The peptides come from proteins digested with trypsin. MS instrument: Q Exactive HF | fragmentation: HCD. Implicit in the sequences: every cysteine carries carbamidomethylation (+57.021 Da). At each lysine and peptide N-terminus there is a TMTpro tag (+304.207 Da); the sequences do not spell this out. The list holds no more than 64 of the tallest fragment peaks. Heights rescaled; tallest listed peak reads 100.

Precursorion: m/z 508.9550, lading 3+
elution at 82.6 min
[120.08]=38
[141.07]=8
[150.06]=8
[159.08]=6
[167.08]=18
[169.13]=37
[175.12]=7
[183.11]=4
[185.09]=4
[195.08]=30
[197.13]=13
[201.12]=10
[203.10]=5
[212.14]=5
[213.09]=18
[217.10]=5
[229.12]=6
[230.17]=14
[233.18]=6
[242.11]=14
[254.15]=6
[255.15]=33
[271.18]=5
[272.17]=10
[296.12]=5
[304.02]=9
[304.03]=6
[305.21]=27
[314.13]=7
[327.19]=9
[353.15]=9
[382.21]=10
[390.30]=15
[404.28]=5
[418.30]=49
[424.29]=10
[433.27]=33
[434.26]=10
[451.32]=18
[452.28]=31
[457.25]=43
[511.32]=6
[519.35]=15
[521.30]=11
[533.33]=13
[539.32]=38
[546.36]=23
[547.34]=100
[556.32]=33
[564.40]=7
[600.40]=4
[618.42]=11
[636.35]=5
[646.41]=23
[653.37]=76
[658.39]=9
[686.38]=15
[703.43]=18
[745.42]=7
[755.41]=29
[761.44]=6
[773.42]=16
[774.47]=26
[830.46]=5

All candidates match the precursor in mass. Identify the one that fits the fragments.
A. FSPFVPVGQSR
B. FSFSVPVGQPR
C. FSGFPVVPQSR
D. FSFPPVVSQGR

B, which is FSFSVPVGQPR. Per candidate, the matched b and y ions number 3 for A, 10 for B, 3 for C and 4 for D.

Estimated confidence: almost certain
Peak annotations: 120.08: imm F, 175.12: y1, 254.15: PVG internal, 255.15: y2-NH3, 272.17: y2, 305.21: cleaved tag, 327.19: y6++, 382.21: PVGQ internal, 424.29: a1, 452.28: b1, 457.25: y4, 511.32: a2, 521.30: b2-H2O, 539.32: b2, 556.32: y5, 636.35: y6-NH3, 653.37: y6, 658.39: a3, 686.38: b3, 745.42: a4, 755.41: b4-H2O, 773.42: b4